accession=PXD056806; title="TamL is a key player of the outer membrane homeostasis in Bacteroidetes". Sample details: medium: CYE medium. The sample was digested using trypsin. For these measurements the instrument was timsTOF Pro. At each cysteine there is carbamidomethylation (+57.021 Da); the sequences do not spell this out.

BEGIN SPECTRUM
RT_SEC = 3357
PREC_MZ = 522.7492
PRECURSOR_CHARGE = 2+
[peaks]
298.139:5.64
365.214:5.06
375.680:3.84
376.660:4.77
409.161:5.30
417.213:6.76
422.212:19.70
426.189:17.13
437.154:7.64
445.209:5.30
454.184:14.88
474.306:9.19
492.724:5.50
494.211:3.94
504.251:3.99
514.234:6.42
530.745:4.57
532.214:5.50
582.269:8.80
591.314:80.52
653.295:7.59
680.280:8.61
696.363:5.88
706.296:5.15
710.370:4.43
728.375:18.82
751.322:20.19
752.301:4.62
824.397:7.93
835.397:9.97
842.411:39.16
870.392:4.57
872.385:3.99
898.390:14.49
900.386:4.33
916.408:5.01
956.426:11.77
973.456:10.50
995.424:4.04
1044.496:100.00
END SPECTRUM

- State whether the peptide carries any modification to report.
  Negative.

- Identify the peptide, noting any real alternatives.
  AMNHPEAFK
Estimated confidence: 0.99
Alternatives: none in contention

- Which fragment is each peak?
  {"y3 +AFK": 365.21, "y5 +PE": 591.31, "y6 +H": 728.38, "y7 +N": 842.41, "y8 +M": 973.46, "b4": 454.18, "b6 +PE": 680.28, "b7 +A": 751.32, "b8 +F": 898.39, "y6-18": 710.37, "y7-18": 824.40, "y8-17": 956.43, "b4-17": 437.15, "a4": 426.19, "a8": 870.39, "precursor-17^2": 514.23, "precursor": 1044.50, "internal-PEA": 298.14, "internal-PEAF": 445.21}

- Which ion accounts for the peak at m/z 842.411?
  m/z 842.411 is y7: the last 7 residues (NHPEAFK), charge 1+.

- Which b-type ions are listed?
  b4, b6, b7 and b8.

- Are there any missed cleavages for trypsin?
  No, none.